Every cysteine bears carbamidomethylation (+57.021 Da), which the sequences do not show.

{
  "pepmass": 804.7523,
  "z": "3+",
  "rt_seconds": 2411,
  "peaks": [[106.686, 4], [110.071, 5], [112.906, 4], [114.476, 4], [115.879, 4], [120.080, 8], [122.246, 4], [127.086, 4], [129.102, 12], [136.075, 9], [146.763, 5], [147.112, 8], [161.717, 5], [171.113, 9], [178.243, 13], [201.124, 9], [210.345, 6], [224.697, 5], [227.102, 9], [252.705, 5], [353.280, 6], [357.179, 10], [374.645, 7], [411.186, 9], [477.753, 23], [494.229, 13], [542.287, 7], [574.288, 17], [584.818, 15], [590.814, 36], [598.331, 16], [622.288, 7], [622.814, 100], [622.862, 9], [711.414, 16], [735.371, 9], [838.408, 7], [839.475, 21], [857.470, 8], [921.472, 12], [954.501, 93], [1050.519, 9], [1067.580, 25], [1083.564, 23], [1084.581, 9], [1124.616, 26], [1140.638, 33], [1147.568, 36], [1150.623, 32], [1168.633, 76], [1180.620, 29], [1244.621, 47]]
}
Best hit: VNRVELQDITPPESVLQAM[Oxidation]EK
Probability correct: 99%
Formula: C103H174N28O36S
Monoisotopic mass: 2411.2366 Da
Bond coverage: 13 of 20
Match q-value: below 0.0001
Stretches of unproven order: V1-E5, S14-V15, A18-E20
Assigned peaks: 129.102 = y1-H2O, 147.112 = y1, 227.102 = internal PE, 357.179 = internal LQD, 411.186 = internal PPES, 477.753 = b8^2+, 494.229 = y4, 542.287 = y10-CH4SO^2+, 574.288 = y10^2+, 584.818 = b10^2+, 590.814 = y11-CH4SO^2+, 598.331 = b5, 622.288 = y5, 622.814 = y11^2+, 711.414 = b6, 735.371 = y6, 839.475 = b7, 857.470 = y8-CH4SO, 921.472 = y8, 954.501 = b8, 1050.519 = y9, 1067.580 = b9, 1083.564 = y10-CH4SO, 1140.638 = a10, 1147.568 = y10, 1150.623 = b10-H2O, 1168.633 = b10, 1180.620 = y11-CH4SO, 1244.621 = y11

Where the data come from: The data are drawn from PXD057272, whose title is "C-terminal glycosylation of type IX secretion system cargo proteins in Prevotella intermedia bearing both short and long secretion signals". Species: Prevotella intermedia ATCC 25611 = DSM 20706. Sample details: strain: ATCC 25611; medium: brain-heart infusion and tryptic soy broth with hemin, vitamin K and cysteine; time: 24 h growth. Proteolysis was carried out with trypsin. Source instrument: Orbitrap Fusion Lumos.